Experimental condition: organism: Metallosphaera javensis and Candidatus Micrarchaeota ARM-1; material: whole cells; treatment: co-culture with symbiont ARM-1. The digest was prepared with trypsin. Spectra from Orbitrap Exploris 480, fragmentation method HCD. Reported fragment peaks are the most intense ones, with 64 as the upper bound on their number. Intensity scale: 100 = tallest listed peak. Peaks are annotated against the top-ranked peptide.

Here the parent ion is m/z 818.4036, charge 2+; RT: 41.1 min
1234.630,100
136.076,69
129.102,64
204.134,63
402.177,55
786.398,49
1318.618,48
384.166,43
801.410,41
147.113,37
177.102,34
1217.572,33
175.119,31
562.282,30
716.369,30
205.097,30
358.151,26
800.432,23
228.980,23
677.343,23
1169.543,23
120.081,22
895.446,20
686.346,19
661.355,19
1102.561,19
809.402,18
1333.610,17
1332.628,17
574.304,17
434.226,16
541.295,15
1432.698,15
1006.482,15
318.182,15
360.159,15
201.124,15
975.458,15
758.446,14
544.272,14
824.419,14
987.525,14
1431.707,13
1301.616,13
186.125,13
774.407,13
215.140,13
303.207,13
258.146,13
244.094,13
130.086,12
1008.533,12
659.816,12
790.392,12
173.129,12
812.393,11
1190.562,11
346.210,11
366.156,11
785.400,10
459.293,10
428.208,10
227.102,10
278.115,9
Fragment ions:
- y1, 147.113
- y6, 758.446
- y8, 987.525
- y9, 1102.561
- y10, 1217.572
- y11, 1318.618
- y11(2+), 659.816
- y12, 1431.707
- y12(2+), 716.369
- b2, 205.097
- b3, 318.182
- b12, 1333.610
- y1-18, 129.102
- y1-17, 130.086
- y11-17, 1301.616
- a2, 177.102
- p-18(2+), 809.402
- imm F, 120.081
- y12 isotope, 1432.698
Best candidate: GFLTDDNDNDIIRK (prob. 0.99)
Monoisotopic mass: 1634.7900 Da
Precursor error: +1.6 ppm
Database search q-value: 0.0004
Observed mass: 1634.793 Da